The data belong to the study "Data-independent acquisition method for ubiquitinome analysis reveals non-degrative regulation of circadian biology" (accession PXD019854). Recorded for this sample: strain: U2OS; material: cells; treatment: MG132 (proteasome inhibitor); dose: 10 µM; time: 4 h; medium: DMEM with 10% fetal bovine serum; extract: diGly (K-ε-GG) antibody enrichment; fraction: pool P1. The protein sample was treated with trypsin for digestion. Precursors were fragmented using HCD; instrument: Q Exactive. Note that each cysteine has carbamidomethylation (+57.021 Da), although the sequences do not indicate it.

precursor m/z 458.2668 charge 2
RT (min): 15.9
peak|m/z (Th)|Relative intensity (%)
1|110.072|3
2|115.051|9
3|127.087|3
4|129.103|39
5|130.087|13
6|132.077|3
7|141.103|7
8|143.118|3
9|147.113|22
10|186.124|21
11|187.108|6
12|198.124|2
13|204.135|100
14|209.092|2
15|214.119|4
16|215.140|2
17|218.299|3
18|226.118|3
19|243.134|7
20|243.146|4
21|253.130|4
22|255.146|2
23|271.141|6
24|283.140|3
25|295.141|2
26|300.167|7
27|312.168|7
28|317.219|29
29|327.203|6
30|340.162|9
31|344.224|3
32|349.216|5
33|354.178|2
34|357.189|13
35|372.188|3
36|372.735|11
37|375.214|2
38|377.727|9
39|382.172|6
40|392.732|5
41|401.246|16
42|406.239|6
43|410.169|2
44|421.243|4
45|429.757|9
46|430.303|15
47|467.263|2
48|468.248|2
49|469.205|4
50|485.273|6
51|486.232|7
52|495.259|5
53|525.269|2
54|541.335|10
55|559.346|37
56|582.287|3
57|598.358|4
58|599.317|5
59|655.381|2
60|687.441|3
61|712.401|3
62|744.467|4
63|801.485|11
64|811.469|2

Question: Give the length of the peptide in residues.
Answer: It has 7 residues.

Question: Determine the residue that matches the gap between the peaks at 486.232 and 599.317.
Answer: The gap comes to 113.085. The residue that fits is leucine or isoleucine (L/I), residue mass 113.084.

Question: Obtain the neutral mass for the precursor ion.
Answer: 914.519 Da, the result of (m/z minus 1.00728) times 2.

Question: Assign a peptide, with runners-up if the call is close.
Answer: NK[+114.0429]ELIGK
Chance of being right: 0.99

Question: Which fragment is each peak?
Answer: y1-H2O (129.103), y1-NH3 (130.087), y1 (147.113), y2-H2O (186.124), y2-NH3 (187.108), y2 (204.135), internal EL-CO (215.140), internal EL (243.134), y3 (317.219), b2-NH3 (340.162), internal K[+114.0429]E-H2O (354.178), b2 (357.189), internal K[+114.0429]E (372.188), y6-NH3++ (392.732), y6++ (401.246), y4 (430.303), internal K[+114.0429]EL-H2O (467.263), b3-NH3 (469.205), internal K[+114.0429]EL (485.273), b3 (486.232), y5-H2O (541.335), y5 (559.346), b4-NH3 (582.287), internal K[+114.0429]ELI (598.358), b4 (599.317), b5 (712.401), y6 (801.485)

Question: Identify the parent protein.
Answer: Catenin delta-1 (CTNND1, O60716), residues 743 to 749 (not unique: other genes encoding it, 2).

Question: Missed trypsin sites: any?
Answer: No missed sites.